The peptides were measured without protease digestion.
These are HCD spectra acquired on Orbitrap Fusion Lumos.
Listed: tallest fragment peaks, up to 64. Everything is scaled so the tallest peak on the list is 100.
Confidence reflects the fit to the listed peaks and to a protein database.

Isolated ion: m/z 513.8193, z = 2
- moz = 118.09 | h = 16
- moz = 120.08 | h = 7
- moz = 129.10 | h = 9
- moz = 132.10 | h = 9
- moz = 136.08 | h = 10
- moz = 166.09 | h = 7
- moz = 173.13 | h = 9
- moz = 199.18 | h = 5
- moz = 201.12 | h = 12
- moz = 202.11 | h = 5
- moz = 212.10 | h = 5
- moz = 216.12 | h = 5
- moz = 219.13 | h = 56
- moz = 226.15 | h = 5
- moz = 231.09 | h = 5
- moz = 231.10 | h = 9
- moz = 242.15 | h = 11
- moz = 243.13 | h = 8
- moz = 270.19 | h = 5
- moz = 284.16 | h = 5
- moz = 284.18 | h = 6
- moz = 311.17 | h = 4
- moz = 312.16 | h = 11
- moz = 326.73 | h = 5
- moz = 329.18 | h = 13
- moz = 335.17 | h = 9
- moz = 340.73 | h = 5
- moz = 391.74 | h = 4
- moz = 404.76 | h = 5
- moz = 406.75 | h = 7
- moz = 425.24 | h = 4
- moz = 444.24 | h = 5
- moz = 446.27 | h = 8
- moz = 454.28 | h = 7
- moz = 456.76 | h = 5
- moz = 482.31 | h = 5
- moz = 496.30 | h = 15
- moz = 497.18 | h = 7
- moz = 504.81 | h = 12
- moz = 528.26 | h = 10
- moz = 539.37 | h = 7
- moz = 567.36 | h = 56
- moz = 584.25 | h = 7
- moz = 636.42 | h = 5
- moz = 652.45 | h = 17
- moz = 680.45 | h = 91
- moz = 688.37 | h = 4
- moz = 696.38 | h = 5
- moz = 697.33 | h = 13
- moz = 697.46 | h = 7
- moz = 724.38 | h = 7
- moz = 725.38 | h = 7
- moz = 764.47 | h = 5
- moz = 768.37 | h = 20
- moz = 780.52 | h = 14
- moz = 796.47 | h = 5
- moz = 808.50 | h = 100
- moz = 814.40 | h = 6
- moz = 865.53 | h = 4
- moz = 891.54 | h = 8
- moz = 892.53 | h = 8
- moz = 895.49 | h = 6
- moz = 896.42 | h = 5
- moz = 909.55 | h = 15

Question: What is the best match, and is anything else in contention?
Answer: TPRVIIQTV
How sure: 0.99
Other possibilities: none close

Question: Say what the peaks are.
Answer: 808.50 = b7; 680.45 = b6; 567.36 = b5; 219.13 = y2; 652.45 = a6; 118.09 = y1; 909.55 = b8; 329.18 = y3-H2O; 504.81 = parent-H2O²⁺; 201.12 = y2-H2O; 242.15 = IQ internal; 446.27 = b8-H2O²⁺; 892.53 = b8-NH3; 891.54 = b8-H2O; 539.37 = a5; 454.28 = b4; 284.18 = b5²⁺; 340.73 = b6²⁺; 404.76 = b7²⁺